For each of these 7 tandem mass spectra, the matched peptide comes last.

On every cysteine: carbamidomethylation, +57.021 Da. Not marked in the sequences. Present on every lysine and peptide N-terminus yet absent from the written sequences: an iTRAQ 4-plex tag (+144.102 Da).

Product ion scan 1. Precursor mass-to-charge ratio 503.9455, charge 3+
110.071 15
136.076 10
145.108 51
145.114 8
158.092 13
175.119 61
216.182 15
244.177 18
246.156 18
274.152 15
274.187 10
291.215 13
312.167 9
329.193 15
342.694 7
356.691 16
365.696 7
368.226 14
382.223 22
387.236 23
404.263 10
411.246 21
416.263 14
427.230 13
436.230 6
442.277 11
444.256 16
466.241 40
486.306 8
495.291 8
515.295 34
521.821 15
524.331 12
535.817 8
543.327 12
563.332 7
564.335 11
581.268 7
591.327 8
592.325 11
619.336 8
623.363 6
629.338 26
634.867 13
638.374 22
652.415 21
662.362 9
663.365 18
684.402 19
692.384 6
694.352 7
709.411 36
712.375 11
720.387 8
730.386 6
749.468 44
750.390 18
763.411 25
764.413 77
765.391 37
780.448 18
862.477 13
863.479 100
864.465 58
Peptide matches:
1. ELQNTAANLHVR, 99%
Modifications: only the fixed ones
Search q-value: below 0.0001
From protein: Secretory carrier-associated membrane protein 2 (Scamp2, Q9ERN0)
Order taken from the database: none
Peaks accounted for:
110.071 15 H immonium
136.076 10 ?
145.108 51 tag ion
145.114 8 ?
158.092 13 y1-NH3
175.119 61 y1
216.182 15 ?
244.177 18 ?
246.156 18 a1
274.152 15 b1
274.187 10 y2
291.215 13 ?
312.167 9 ?
329.193 15 ?
342.694 7 ?
356.691 16 ?
365.696 7 ?
368.226 14 ?
382.223 22 ?
387.236 23 b2
404.263 10 ?
411.246 21 y3
416.263 14 ?
427.230 13 ?
436.230 6 internal ANLH
442.277 11 ?
444.256 16 ?
466.241 40 ?
486.306 8 ?
495.291 8 ?
515.295 34 b3
521.821 15 ?
524.331 12 y4
535.817 8 ?
543.327 12 ?
563.332 7 ?
564.335 11 ?
581.268 7 ?
591.327 8 ?
592.325 11 ?
619.336 8 ?
623.363 6 ?
629.338 26 b4
634.867 13 ?
638.374 22 y5
652.415 21 ?
662.362 9 ?
663.365 18 ?
684.402 19 ?
692.384 6 y6-NH3
694.352 7 ?
709.411 36 y6
712.375 11 b5-H2O
720.387 8 ?
730.386 6 b5
749.468 44 ?
750.390 18 ?
763.411 25 ?
764.413 77 ?
765.391 37 ?
780.448 18 y7
862.477 13 ?
863.479 100 y8-H2O
864.465 58 y8-NH3

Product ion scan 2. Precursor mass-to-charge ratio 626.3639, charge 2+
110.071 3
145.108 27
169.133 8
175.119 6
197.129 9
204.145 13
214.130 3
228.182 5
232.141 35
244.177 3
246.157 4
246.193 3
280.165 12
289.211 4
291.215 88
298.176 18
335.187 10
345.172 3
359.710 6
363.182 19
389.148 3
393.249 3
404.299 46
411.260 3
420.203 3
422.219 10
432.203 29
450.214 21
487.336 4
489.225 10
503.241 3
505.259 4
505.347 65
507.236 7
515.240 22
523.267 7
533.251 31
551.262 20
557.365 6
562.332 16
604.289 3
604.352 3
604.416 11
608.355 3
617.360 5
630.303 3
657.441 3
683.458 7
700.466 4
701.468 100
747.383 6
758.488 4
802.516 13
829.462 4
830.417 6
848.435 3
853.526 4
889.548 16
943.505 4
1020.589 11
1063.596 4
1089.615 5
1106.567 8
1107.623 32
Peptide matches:
1. SMSTPVTLK, 99%
Modifications: only the fixed ones
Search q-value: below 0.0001
Order taken from the database: none
Peaks accounted for:
110.071 3 ?
145.108 27 tag ion
169.133 8 internal PV-CO
175.119 6 ?
197.129 9 internal PV
204.145 13 a1
214.130 3 ?
228.182 5 ?
232.141 35 b1
244.177 3 ?
246.157 4 ?
246.193 3 ?
280.165 12 internal TPV-H2O
289.211 4 ?
291.215 88 y1
298.176 18 internal TPV
335.187 10 a2
345.172 3 b2-H2O
359.710 6 ?
363.182 19 b2
389.148 3 ?
393.249 3 y6-NH3^2+
404.299 46 y2
411.260 3 internal PVTL
420.203 3 ?
422.219 10 a3
432.203 29 b3-H2O
450.214 21 b3
487.336 4 y3-H2O
489.225 10 ?
503.241 3 ?
505.259 4 ?
505.347 65 y3
507.236 7 ?
515.240 22 ?
523.267 7 a4
533.251 31 b4-H2O
551.262 20 b4
557.365 6 ?
562.332 16 ?
604.289 3 ?
604.352 3 ?
604.416 11 y4
608.355 3 ?
617.360 5 p-H2O^2+
630.303 3 b5-H2O
657.441 3 ?
683.458 7 y5-H2O
700.466 4 ?
701.468 100 y5
747.383 6 b6
758.488 4 ?
802.516 13 y6
829.462 4 ?
830.417 6 b7-H2O
848.435 3 b7
853.526 4 ?
889.548 16 y7
943.505 4 b8-H2O
1020.589 11 y8
1063.596 4 ?
1089.615 5 ?
1106.567 8 ?
1107.623 32 ?

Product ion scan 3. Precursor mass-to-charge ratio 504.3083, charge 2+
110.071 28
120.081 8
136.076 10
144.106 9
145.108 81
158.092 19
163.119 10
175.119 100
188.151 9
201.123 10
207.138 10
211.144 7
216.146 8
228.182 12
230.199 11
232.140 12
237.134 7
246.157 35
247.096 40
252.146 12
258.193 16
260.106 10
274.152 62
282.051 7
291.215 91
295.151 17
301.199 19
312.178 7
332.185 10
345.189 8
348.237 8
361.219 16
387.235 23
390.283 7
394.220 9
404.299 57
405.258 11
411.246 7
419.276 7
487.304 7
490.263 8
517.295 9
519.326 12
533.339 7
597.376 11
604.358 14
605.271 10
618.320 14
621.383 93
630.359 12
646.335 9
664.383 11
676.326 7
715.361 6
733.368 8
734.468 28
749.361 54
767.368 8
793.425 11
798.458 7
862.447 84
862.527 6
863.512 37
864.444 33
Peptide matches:
1. EIPIVHR, 95%
Modifications: only the fixed ones
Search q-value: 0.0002
From protein: Signal peptidase complex catalytic subunit SEC11A (Sec11a, Q9R0P6)
Order taken from the database: P3-I4
Peaks accounted for:
110.071 28 H immonium
120.081 8 ?
136.076 10 ?
144.106 9 ?
145.108 81 tag ion
158.092 19 y1-NH3
163.119 10 ?
175.119 100 y1
188.151 9 ?
201.123 10 ?
207.138 10 ?
211.144 7 ?
216.146 8 ?
228.182 12 ?
230.199 11 ?
232.140 12 ?
237.134 7 ?
246.157 35 a1
247.096 40 ?
252.146 12 ?
258.193 16 ?
260.106 10 ?
274.152 62 b1
282.051 7 ?
291.215 91 ?
295.151 17 y2-NH3
301.199 19 ?
312.178 7 y2
332.185 10 ?
345.189 8 ?
348.237 8 ?
361.219 16 ?
387.235 23 b2
390.283 7 ?
394.220 9 y3-NH3
404.299 57 ?
405.258 11 ?
411.246 7 y3
419.276 7 ?
487.304 7 ?
490.263 8 ?
517.295 9 ?
519.326 12 ?
533.339 7 ?
597.376 11 b4
604.358 14 y5-NH3
605.271 10 ?
618.320 14 ?
621.383 93 y5
630.359 12 ?
646.335 9 ?
664.383 11 ?
676.326 7 ?
715.361 6 ?
733.368 8 ?
734.468 28 y6
749.361 54 ?
767.368 8 ?
793.425 11 ?
798.458 7 ?
862.447 84 ?
862.527 6 ?
863.512 37 ?
864.444 33 ?

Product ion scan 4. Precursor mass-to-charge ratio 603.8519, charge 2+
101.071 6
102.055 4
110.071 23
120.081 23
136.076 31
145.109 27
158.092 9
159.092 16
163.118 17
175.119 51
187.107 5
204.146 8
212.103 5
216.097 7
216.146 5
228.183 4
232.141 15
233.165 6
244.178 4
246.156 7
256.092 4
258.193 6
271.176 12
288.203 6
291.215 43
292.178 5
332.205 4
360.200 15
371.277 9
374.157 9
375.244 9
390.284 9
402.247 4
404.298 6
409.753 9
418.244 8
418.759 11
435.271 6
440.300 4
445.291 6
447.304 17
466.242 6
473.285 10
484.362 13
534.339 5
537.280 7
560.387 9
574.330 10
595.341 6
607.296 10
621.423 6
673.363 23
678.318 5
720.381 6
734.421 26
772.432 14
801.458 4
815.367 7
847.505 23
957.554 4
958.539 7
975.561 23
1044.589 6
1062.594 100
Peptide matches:
1. SQLEAVFLR, 99%
Modifications: only the fixed ones
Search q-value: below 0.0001
From protein: 5'-3' exonuclease PLD3 (Pld3, O35405)
Order taken from the database: E4-A5
Peaks accounted for:
101.071 6 Q immonium
102.055 4 E immonium
110.071 23 ?
120.081 23 F immonium
136.076 31 ?
145.109 27 tag ion
158.092 9 y1-NH3
159.092 16 ?
163.118 17 ?
175.119 51 y1
187.107 5 ?
204.146 8 a1
212.103 5 ?
216.097 7 ?
216.146 5 ?
228.183 4 ?
232.141 15 b1
233.165 6 ?
244.178 4 ?
246.156 7 ?
256.092 4 ?
258.193 6 ?
271.176 12 y2-NH3
288.203 6 y2
291.215 43 ?
292.178 5 ?
332.205 4 a2
360.200 15 b2
371.277 9 ?
374.157 9 ?
375.244 9 ?
390.284 9 ?
402.247 4 ?
404.298 6 ?
409.753 9 ?
418.244 8 y3-NH3
418.759 11 ?
435.271 6 y3
440.300 4 ?
445.291 6 a3
447.304 17 ?
466.242 6 ?
473.285 10 b3
484.362 13 ?
534.339 5 y4
537.280 7 ?
560.387 9 ?
574.330 10 ?
595.341 6 p-NH3^2+
607.296 10 ?
621.423 6 ?
673.363 23 b5
678.318 5 ?
720.381 6 ?
734.421 26 y6
772.432 14 b6
801.458 4 ?
815.367 7 ?
847.505 23 y7
957.554 4 y8-H2O
958.539 7 y8-NH3
975.561 23 y8
1044.589 6 ?
1062.594 100 ?

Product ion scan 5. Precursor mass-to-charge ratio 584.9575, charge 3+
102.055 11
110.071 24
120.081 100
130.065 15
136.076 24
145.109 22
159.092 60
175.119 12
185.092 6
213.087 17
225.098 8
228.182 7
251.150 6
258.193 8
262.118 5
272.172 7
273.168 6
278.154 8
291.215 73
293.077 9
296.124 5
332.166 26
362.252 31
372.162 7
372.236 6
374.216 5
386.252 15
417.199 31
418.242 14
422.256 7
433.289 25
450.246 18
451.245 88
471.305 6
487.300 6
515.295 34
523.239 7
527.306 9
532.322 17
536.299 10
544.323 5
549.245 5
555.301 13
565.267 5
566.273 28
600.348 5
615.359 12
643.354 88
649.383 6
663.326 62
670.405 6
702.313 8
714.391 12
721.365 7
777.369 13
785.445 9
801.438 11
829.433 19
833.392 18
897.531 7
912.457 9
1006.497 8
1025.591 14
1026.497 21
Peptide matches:
1. LQEQWFNPDCK, 99%
Modifications: only the fixed ones
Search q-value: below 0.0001
From protein: Zonadhesin (Zan, O88799)
Order taken from the database: none
Peaks accounted for:
102.055 11 E immonium
110.071 24 ?
120.081 100 F immonium
130.065 15 ?
136.076 24 ?
145.109 22 tag ion
159.092 60 W immonium
175.119 12 ?
185.092 6 internal PD-CO
213.087 17 internal PD
225.098 8 ?
228.182 7 ?
251.150 6 ?
258.193 8 b1
262.118 5 internal FN
272.172 7 ?
273.168 6 ?
278.154 8 ?
291.215 73 y1
293.077 9 ?
296.124 5 ?
332.166 26 y4^2+
362.252 31 ?
372.162 7 ?
372.236 6 ?
374.216 5 ?
386.252 15 b2
417.199 31 ?
418.242 14 ?
422.256 7 ?
433.289 25 ?
450.246 18 ?
451.245 88 y2
471.305 6 ?
487.300 6 a3
515.295 34 b3
523.239 7 ?
527.306 9 ?
532.322 17 ?
536.299 10 ?
544.323 5 ?
549.245 5 y3-NH3
555.301 13 ?
565.267 5 ?
566.273 28 y3
600.348 5 ?
615.359 12 a4
643.354 88 b4
649.383 6 ?
663.326 62 y4
670.405 6 ?
702.313 8 ?
714.391 12 ?
721.365 7 ?
777.369 13 y5
785.445 9 ?
801.438 11 a5
829.433 19 b5
833.392 18 ?
897.531 7 ?
912.457 9 ?
1006.497 8 ?
1025.591 14 ?
1026.497 21 ?

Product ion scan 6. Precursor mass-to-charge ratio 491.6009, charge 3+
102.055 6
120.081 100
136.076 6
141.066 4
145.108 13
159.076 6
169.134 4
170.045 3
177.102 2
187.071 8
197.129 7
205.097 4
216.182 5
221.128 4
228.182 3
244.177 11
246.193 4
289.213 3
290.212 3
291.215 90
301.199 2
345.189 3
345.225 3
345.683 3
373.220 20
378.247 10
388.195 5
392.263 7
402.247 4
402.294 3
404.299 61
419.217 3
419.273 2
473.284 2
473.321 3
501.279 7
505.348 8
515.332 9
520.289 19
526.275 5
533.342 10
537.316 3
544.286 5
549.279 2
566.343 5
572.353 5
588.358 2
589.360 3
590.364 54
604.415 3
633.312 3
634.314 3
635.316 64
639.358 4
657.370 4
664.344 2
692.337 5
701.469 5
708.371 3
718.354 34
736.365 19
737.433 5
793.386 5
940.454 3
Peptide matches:
1. VEFDTFGELK, 99%
Modifications: only the fixed ones
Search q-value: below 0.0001
From protein: Fumarate hydratase, mitochondrial (Fh, P97807)
Order taken from the database: none
Peaks accounted for:
102.055 6 E immonium
120.081 100 F immonium
136.076 6 ?
141.066 4 ?
145.108 13 tag ion
159.076 6 internal GE-CO
169.134 4 ?
170.045 3 ?
177.102 2 internal FG-CO
187.071 8 internal GE
197.129 7 ?
205.097 4 internal FG
216.182 5 a1
221.128 4 ?
228.182 3 ?
244.177 11 b1
246.193 4 ?
289.213 3 ?
290.212 3 ?
291.215 90 y1
301.199 2 ?
345.189 3 ?
345.225 3 a2
345.683 3 ?
373.220 20 b2
378.247 10 ?
388.195 5 ?
392.263 7 ?
402.247 4 ?
402.294 3 ?
404.299 61 y2
419.217 3 ?
419.273 2 ?
473.284 2 ?
473.321 3 ?
501.279 7 ?
505.348 8 ?
515.332 9 y3-H2O
520.289 19 b3
526.275 5 ?
533.342 10 y3
537.316 3 ?
544.286 5 ?
549.279 2 ?
566.343 5 ?
572.353 5 y4-H2O
588.358 2 ?
589.360 3 ?
590.364 54 y4
604.415 3 ?
633.312 3 ?
634.314 3 ?
635.316 64 b4
639.358 4 ?
657.370 4 ?
664.344 2 ?
692.337 5 ?
701.469 5 ?
708.371 3 a5
718.354 34 b5-H2O
736.365 19 b5
737.433 5 y5
793.386 5 ?
940.454 3 b7

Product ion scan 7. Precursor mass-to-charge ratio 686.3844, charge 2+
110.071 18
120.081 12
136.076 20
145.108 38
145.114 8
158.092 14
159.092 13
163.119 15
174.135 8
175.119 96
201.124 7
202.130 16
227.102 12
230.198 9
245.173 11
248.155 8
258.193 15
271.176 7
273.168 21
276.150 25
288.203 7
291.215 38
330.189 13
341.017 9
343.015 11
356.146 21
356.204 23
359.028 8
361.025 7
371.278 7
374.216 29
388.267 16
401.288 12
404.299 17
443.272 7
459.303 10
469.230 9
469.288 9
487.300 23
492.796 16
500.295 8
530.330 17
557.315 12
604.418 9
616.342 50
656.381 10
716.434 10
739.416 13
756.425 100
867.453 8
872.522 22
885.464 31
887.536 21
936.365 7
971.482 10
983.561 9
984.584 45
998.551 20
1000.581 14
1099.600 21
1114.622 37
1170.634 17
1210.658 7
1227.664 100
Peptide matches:
1. GATLEPEELLR, 99%
Modifications: only the fixed ones
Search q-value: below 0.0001
From protein: Tapasin-related protein (Tapbpl, Q8VD31)
Order taken from the database: none
Peaks accounted for:
110.071 18 ?
120.081 12 ?
136.076 20 ?
145.108 38 tag ion
145.114 8 ?
158.092 14 y1-NH3
159.092 13 ?
163.119 15 ?
174.135 8 a1
175.119 96 y1
201.124 7 ?
202.130 16 b1
227.102 12 internal EP
230.198 9 ?
245.173 11 a2
248.155 8 ?
258.193 15 ?
271.176 7 y2-NH3
273.168 21 b2
276.150 25 ?
288.203 7 y2
291.215 38 ?
330.189 13 y5^2+
341.017 9 ?
343.015 11 ?
356.146 21 internal EPE
356.204 23 b3-H2O
359.028 8 ?
361.025 7 ?
371.278 7 ?
374.216 29 b3
388.267 16 ?
401.288 12 y3
404.299 17 ?
443.272 7 ?
459.303 10 a4
469.230 9 internal LEPE
469.288 9 b4-H2O
487.300 23 b4
492.796 16 ?
500.295 8 ?
530.330 17 y4
557.315 12 ?
604.418 9 ?
616.342 50 b5
656.381 10 ?
716.434 10 ?
739.416 13 ?
756.425 100 y6
867.453 8 y7-H2O
872.522 22 ?
885.464 31 y7
887.536 21 ?
936.365 7 ?
971.482 10 b8
983.561 9 ?
984.584 45 ?
998.551 20 y8
1000.581 14 ?
1099.600 21 y9
1114.622 37 ?
1170.634 17 y10
1210.658 7 ?
1227.664 100 ?

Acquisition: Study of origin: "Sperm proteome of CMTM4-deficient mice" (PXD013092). The sample analysed here came from Mus musculus. Sample details: material: sperm; itraq mix: Cmtm4 knockout and wild type. Proteins were proteolysed with trypsin. These spectra were measured on Q Exactive.